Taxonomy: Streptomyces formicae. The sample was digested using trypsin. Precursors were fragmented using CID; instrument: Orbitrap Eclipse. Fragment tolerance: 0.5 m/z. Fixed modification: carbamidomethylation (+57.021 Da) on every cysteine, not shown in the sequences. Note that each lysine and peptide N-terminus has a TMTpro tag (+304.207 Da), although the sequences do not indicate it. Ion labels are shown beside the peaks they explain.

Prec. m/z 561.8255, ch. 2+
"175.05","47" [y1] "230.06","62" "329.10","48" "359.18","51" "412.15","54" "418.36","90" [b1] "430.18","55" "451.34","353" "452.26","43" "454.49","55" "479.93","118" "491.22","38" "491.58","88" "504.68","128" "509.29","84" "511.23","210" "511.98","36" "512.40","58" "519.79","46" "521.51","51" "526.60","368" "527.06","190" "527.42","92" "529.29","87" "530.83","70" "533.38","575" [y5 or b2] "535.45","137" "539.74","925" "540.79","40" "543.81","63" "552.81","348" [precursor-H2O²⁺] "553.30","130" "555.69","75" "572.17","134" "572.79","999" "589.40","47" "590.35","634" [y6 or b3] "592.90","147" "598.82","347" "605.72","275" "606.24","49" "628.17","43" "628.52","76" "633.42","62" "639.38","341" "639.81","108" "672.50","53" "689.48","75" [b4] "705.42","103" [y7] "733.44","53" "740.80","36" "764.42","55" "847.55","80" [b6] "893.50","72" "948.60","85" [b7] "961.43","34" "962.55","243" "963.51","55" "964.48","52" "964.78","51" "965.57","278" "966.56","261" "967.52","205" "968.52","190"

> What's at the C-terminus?
Arginine [R].

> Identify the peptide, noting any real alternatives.
LDGVSATR [fairly confident, 95%]